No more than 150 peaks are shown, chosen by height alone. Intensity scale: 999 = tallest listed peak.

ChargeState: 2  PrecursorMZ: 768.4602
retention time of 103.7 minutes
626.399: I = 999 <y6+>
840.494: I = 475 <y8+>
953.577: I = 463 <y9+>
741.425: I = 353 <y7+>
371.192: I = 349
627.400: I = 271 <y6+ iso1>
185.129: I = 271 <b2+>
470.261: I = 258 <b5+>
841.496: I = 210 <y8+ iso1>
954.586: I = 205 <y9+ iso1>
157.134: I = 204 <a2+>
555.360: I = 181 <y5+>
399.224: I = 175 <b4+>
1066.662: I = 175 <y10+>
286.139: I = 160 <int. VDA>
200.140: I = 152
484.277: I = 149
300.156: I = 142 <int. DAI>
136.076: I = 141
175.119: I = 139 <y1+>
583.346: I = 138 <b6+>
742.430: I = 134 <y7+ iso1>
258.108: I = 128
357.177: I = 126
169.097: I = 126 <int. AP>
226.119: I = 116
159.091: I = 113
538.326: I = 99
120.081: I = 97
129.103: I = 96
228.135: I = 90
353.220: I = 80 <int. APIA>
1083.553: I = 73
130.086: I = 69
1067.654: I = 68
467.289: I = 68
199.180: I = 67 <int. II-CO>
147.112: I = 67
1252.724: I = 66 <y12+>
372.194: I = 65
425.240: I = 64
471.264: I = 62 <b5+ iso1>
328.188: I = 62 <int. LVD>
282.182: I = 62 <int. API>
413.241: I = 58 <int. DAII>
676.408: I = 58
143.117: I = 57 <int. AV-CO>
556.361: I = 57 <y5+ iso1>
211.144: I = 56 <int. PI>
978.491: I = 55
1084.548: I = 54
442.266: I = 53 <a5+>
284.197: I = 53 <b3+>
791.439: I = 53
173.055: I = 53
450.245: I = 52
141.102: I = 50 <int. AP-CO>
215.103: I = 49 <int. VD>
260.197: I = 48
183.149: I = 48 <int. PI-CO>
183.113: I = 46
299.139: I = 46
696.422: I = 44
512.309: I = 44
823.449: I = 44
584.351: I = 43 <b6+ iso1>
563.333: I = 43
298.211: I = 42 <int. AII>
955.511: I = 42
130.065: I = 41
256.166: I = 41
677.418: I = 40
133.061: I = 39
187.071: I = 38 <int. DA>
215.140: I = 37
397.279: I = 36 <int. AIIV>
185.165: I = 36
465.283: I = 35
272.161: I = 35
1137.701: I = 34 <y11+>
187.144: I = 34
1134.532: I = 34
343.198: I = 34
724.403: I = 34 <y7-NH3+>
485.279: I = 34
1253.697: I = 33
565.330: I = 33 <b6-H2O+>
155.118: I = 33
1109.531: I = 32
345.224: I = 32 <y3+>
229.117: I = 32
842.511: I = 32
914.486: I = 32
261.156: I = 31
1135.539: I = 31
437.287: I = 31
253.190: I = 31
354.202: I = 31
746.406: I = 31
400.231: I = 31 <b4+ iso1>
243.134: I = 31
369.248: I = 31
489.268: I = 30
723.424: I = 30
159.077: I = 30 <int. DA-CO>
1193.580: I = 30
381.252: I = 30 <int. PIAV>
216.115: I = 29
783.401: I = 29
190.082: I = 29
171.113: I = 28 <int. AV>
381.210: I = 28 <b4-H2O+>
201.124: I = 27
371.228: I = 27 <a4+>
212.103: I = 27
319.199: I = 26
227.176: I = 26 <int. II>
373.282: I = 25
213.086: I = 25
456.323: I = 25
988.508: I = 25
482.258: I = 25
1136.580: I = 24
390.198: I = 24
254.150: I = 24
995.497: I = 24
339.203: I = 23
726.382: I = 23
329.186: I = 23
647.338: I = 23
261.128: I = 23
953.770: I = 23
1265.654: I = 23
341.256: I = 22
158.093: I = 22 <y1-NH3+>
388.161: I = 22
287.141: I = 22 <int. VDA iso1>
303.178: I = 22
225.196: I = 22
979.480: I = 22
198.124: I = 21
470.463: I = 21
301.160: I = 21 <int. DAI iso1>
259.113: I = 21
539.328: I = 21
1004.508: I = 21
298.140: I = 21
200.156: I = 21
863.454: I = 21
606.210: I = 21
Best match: ALVDAIIVN[Deamidated]APIAVR (prob. 99%)
Calculated monoisotopic mass: 1534.9083 Da
Mass error: -1.6 ppm
Cleavages seen: 11 of 14
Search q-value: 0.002

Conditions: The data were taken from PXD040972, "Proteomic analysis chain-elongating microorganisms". Sample conditions: organism: Clostridium kluyveri-dominated enrichment culture; material: cell pellet; medium: mineral medium. Protease: trypsin. Data were collected with HCD fragmentation on Q Exactive.